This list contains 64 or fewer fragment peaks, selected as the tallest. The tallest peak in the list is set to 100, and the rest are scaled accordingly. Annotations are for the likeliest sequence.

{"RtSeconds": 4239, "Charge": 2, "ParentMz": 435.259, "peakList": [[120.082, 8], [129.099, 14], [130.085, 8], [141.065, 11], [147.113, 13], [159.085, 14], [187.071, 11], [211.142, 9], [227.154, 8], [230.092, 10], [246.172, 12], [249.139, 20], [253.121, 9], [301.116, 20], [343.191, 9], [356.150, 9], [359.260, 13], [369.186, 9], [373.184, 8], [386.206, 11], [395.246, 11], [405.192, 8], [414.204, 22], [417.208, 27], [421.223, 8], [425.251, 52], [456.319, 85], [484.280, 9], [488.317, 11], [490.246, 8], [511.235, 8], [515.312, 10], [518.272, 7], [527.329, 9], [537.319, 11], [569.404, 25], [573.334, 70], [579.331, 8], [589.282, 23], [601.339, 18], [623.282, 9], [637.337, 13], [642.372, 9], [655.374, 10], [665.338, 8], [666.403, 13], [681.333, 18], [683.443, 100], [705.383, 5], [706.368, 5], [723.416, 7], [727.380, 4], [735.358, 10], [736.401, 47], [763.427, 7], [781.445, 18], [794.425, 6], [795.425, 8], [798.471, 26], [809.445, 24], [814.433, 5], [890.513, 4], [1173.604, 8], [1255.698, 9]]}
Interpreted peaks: 683.443 (y6) | 456.319 (y4) | 798.471 (y7) | 569.404 (y5) | 414.204 (b4) | 301.116 (b3) | 781.445 (y7-NH3) | 359.260 (y3) | 147.113 (y1) | 187.071 (b2) | 386.206 (a4) | 130.085 (y1-NH3) | 723.416 (b7) | 705.383 (b7-H2O) | 706.368 (b7-NH3)
Peptide: ADNLPLVK
Est. probability: 0.99
Alternative assignments: n/a
Formula: C39H68N10O12; Monoisotopic mass: 868.5018 Da; Matched intensity: 36%; Bond coverage: 6 of 7; Measured neutral mass: 868.503 Da; Order not shown by the fragments: L6-V7

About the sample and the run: The sample: organism: marine sediment microbial community; material: marine sediment proteome. Proteins were subjected to digestion with trypsin. The instrument was TripleTOF 5600.